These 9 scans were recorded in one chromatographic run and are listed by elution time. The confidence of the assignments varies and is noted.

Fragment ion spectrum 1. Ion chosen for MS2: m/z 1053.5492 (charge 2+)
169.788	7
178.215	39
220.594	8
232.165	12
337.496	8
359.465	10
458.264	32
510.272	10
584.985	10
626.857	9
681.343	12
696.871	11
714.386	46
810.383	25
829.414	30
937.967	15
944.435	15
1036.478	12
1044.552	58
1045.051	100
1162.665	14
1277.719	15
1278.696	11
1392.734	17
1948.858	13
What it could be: unknown
Measured neutral mass: 2105.084 Da

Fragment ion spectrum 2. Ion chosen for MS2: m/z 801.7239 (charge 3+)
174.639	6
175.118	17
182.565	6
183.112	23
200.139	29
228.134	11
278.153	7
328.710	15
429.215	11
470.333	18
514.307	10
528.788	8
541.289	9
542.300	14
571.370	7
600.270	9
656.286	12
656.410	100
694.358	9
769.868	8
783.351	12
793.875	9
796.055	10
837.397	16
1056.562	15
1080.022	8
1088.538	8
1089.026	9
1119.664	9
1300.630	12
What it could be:
* QVTSNSLSGTQEDGLDDPR(me)LEK (outside chance, 30%)
* QVTSNSLSGTQEDGLDDPRLE(me)K (outside chance, 10%)
Measured neutral mass: 2402.150 Da
Annotation, taking the likeliest candidate: 656.41 y5, 200.14 a2, 837.40 y15^2, 1056.56 y9, 328.71 y5^2, 1300.63 y11, 228.13 b2, 796.06 parent-NH3^3, 600.27 b6-NH3, 793.88 y14^2, 1080.02 y20-NH3^2, 1088.54 y20^2, 528.79 y9^2

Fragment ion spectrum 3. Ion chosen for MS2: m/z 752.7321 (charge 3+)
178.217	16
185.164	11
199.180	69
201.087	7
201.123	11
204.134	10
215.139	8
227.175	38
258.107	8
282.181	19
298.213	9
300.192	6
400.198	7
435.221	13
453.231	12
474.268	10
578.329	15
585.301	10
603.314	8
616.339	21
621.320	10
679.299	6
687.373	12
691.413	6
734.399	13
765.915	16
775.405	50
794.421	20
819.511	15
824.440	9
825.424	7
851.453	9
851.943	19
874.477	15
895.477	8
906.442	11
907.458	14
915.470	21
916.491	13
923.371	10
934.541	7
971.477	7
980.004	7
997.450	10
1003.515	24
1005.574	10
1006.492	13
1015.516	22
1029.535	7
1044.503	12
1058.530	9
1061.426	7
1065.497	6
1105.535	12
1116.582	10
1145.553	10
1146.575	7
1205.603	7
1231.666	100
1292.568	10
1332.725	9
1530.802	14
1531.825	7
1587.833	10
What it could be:
* IIAEGANGPTTPEADKIFLE(me)R (favoured, 65%)
* IIAEGANGPTTPEADKIFLER(me) (outside chance, 20%)
Measured neutral mass: 2255.174 Da
Annotation, taking the likeliest candidate: 1231.67 y10, 199.18 a2, 227.18 b2, 1015.52 y19^2, 915.47 y17^2, 616.34 y10^2, 794.42 y14^2, 765.92 y13^2, 578.33 y4, 819.51 y6, 907.46 b10-NH3, 1530.80 y13, 1006.49 y19-H2O^2, 1105.54 b12-NH3, 1587.83 y14, 1005.57 y8, 298.21 b3, 851.45 y15^2, 1332.73 y11, 258.11 internal-AEG, 980.00 y18^2, 201.09 internal-AE, 971.48 y18-NH3^2, 934.54 y7, 691.41 y5

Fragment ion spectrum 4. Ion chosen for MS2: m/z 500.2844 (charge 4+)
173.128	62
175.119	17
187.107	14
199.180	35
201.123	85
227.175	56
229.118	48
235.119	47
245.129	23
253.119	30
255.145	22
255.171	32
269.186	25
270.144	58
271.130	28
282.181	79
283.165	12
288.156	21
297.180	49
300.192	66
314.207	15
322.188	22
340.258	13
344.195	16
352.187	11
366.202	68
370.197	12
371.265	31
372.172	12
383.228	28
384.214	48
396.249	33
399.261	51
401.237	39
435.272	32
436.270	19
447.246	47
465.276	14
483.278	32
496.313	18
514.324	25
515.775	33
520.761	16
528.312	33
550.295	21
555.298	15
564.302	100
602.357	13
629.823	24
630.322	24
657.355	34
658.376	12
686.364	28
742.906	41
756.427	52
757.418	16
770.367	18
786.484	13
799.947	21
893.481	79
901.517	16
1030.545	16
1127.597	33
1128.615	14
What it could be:
* LSSLIILMPHHVEPLE(me)R (favoured, 80%)
Measured neutral mass: 1997.108 Da
Annotation: 564.30 y9^2, 201.12 b2, 893.48 y7, 173.13 a2, 270.14 b3-H2O, 227.18 internal-LI, 756.43 y6, 229.12 internal-VE, 235.12 internal-PH, 447.25 y7^2, 742.91 y12^2, 401.24 b4, 199.18 internal-LI-CO, 657.36 y5, 528.31 y4, 1127.60 y9, 515.78 y8^2, 383.23 b4-H2O, 686.36 y11^2, 514.32 b5, 630.32 y10^2 13C, 629.82 y10^2, 288.16 b3, 496.31 b5-H2O, 175.12 y1, 1030.55 y8, 555.30 y9-H2O^2, 314.21 internal-SLI, 340.26 internal-LII

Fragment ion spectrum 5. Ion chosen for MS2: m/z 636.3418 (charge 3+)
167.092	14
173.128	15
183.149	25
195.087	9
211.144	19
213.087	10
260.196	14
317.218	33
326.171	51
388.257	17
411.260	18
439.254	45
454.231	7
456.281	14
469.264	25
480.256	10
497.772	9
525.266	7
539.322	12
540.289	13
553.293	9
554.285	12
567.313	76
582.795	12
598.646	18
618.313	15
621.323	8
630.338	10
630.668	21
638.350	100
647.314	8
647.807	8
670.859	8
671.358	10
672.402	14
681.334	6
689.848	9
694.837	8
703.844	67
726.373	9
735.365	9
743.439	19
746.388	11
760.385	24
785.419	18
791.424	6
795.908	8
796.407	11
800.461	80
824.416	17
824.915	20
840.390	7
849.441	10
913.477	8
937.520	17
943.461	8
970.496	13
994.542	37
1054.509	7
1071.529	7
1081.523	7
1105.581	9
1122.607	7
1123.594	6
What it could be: no confident match
Measured neutral mass: 1906.004 Da

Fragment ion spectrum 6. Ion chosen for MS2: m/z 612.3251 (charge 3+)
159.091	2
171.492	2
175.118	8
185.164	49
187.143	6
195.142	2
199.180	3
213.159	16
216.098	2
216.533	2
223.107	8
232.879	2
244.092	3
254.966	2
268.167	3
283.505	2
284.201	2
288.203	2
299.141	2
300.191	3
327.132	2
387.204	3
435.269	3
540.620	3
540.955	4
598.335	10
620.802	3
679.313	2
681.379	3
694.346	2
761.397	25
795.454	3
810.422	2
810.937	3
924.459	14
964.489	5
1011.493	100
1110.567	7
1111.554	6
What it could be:
* DPIERLVSYYYFLR picked at isotope +1 (secure, 99%)
Chemical formula: C88H128N20O23
Calculated monoisotopic mass: 1832.9461 Da
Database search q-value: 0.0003
From protein: Heparan sulfate 2-O-sulfotransferase 1 (HS2ST1, Q7LGA3)
Measured neutral mass: 1833.953 Da (M+1 peak)
Annotation: 1011.49 y7, 185.16 internal-LV-CO, 761.40 y5, 213.16 internal-LV, 924.46 y6, 598.34 y4, 175.12 y1, 1110.57 y8, 300.19 internal-LVS, 435.27 y3, 288.20 y2, 327.13 internal-YY, 299.14 internal-YY-CO

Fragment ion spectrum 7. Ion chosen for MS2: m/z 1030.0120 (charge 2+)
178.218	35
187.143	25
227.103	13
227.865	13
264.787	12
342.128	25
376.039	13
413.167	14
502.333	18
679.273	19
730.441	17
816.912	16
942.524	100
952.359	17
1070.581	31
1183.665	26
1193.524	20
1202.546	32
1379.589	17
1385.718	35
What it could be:
* TIDENTSDLQPDLDLLTR (probable, 90%)
Chemical formula: C86H143N23O35
Calculated monoisotopic mass: 2058.0117 Da
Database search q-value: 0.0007
From protein: 1-phosphatidylinositol 4,5-bisphosphate phosphodiesterase epsilon-1 (PLCE1, Q9P212)
Measured neutral mass: 2058.009 Da
Annotation: 942.52 y8, 1385.72 y12, 1070.58 y9, 1183.67 y10, 187.14 a2, 502.33 y4, 730.44 y6

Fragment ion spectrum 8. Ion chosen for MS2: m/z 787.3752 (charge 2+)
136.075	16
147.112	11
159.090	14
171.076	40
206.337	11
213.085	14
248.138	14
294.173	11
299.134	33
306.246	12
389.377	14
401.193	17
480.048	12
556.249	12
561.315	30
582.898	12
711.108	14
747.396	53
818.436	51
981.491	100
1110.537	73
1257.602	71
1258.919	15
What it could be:
* STQFEYAWC(cam)LVR(me) (probable, 85%)
Chemical formula: C72H104N18O20S
Calculated monoisotopic mass: 1572.7395 Da
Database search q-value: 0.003
From protein: Mitochondrial fission 1 protein (FIS1, Q9Y3D6)
Measured neutral mass: 1572.736 Da
Annotation: 981.49 y7, 1110.54 y8, 1257.60 y9, 747.40 y5, 818.44 y6, 171.08 b2-H2O, 299.13 b3-H2O, 561.32 y4, 136.08 Y immonium, 159.09 W immonium

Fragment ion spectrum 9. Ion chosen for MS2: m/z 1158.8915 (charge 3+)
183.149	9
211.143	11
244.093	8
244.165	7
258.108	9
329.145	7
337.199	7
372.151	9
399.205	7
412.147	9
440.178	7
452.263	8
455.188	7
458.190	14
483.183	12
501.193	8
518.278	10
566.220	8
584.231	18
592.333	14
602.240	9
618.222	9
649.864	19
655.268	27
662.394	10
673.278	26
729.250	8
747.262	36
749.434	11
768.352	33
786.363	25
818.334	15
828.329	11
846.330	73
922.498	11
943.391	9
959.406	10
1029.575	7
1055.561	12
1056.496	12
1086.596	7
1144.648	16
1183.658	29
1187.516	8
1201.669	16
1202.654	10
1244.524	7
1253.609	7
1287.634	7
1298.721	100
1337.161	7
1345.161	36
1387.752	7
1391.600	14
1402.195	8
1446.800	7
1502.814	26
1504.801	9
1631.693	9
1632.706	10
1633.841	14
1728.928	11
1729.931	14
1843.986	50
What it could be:
* ATEGGGEALPSGSEC(cam)EVPLMGFPGPGLQSPLHAKP (probable, 90%)
Chemical formula: C151H236N40O50S2
Calculated monoisotopic mass: 3473.6595 Da
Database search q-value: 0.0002
From protein: Vasorin (VASN, Q6EMK4)
Measured neutral mass: 3473.653 Da
Annotation: 1298.72 y13, 1843.99 y18, 1345.16 y26^2, 768.35 b9-H2O, 1183.66 y12-H2O, 655.27 b8-H2O, 673.28 b8, 1502.81 y15, 786.36 b9, 649.86 y13^2, 584.23 b7-H2O, 1201.67 y12, 1144.65 y11, 1633.84 y16, 592.33 y12-H2O^2, 458.19 internal-PSGSE, 1729.93 y17-H2O 13C, 922.50 y18^2, 1728.93 y17-H2O, 749.43 y7, 211.14 internal-LP, 662.39 y6, 1632.71 b17 13C, 602.24 b7, 183.15 internal-LP-CO, 618.22 internal-PSGSEC(cam), 1631.69 b17, 258.11 internal-GEA, 452.26 y4, 244.09 internal-EGG, 1287.63 y25-H2O^2, 399.21 internal-PLMG, 329.15 internal-PSGS, 337.20 internal-HAK, 1029.58 y10-H2O, 244.17 y2, 455.19 b6-H2O

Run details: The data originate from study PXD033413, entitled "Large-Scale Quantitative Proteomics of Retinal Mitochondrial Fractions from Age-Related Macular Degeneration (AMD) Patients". Origin (species): Homo sapiens. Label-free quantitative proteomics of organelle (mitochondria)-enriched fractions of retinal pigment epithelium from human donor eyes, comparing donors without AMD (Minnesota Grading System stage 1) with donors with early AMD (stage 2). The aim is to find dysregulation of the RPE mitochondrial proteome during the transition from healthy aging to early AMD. Conditions of this sample: material: retinal pigment epithelium, organelle-enriched fraction; clinical group: early AMD (Minnesota Grading System stage 2). The peptides come from proteins digested with trypsin. Recorded on Orbitrap Fusion Lumos.